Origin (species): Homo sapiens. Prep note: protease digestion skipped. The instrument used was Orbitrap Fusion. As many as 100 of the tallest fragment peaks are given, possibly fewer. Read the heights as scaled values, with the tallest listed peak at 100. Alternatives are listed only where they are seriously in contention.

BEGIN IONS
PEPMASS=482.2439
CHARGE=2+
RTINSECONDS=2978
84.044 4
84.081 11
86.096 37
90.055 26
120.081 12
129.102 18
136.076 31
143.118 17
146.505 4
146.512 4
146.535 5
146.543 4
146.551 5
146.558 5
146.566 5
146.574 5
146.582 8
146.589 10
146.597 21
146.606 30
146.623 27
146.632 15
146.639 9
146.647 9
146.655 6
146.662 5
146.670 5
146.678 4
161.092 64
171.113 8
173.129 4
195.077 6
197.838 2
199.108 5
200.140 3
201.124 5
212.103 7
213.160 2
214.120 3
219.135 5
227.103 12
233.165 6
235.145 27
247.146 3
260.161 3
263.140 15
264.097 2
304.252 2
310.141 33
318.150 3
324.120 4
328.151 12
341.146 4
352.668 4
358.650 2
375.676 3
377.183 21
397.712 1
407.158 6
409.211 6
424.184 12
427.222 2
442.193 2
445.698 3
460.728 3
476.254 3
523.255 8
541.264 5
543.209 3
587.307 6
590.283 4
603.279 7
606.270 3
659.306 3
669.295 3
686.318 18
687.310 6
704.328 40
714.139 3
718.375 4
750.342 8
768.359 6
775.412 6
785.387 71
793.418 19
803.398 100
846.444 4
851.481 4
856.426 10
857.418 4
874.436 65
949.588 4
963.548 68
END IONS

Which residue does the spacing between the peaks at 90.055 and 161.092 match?
With a residue mass of 71.037, alanine (A) matches the gap of 71.037.

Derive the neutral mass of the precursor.
The value is 962.473 Da, the product of (m/z − 1.00728) and 2.

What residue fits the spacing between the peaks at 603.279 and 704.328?
The residue matching the gap of 101.049 is threonine (T), residue mass 101.048.

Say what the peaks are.
803.398,b7
785.387,b7-H2O
874.436,b8
161.092,y2
704.328,b6
310.141,PET-H2O internal
136.076,imm(Y)
235.145,a2
90.055,y1
377.183,b3
686.318,b6-H2O
143.118,VA-CO internal
263.140,b2
328.151,PET internal
227.103,PE internal
856.426,b8-H2O
171.113,VA internal
603.279,b5
212.103,NP internal
587.307,y6
201.124,TV internal
199.108,PE-CO internal
84.044,imm(E-H2O)
173.129,TV-CO internal
846.444,a8
341.146,NPE internal
214.120,VN internal
260.161,y3
427.222,PETV internal
442.193,NPET internal

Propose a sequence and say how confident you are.
* YVNPETVAA [99%]